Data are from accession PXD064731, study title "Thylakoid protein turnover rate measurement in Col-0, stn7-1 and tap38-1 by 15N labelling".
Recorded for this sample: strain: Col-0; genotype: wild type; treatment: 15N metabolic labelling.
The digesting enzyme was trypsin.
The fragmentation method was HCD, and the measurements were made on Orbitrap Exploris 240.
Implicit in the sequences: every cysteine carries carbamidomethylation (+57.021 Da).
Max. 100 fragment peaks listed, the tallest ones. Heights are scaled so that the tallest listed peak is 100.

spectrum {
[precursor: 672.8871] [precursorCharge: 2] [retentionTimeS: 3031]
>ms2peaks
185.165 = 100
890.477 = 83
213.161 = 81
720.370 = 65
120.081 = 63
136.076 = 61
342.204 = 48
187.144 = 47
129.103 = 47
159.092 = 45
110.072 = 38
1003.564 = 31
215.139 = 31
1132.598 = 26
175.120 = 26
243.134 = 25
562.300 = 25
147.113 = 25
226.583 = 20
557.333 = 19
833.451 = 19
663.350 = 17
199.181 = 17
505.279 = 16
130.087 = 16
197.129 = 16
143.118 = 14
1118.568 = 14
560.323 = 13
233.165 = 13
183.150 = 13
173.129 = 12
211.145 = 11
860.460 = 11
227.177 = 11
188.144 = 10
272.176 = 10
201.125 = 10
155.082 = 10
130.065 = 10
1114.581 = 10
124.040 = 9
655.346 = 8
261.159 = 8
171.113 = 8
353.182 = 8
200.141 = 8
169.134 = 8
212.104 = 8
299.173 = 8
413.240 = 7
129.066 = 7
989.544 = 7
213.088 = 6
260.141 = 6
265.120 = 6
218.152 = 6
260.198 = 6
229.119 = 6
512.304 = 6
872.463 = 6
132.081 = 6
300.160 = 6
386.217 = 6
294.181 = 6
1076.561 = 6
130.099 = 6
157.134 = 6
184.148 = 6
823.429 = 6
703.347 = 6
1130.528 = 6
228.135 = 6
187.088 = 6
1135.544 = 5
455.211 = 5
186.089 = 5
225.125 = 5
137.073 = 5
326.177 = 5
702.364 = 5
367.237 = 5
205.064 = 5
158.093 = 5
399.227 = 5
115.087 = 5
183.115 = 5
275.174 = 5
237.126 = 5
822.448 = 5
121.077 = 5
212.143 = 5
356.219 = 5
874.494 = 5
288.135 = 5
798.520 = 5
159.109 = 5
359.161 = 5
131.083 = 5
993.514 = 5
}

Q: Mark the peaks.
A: 147.113 = y1, 294.181 = y2, 505.279 = y4, 562.300 = y5, 663.350 = y6, 720.370 = y7, 833.451 = y8, 890.477 = y9, 1003.564 = y10, 1132.598 = y11, 213.161 = b2, 342.204 = b3, 129.103 = y1-H2O, 130.087 = y1-NH3, 702.364 = y7-H2O, 703.347 = y7-NH3, 872.463 = y9-H2O, 185.165 = a2, 143.118 = internal-IG-CO, 155.082 = internal-GP, 171.113 = internal-IG, 212.104 = internal-PN, 215.139 = internal-LE-CO, 225.125 = internal-LE-H2O, 228.135 = internal-GIG, 243.134 = internal-LE, 356.219 = internal-LEI, 413.240 = internal-LEIG, 120.081 = imm. F

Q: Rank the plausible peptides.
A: VLEIGIGTGPNFK, high

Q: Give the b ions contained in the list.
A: b2 and b3.

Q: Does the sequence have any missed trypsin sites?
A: Zero.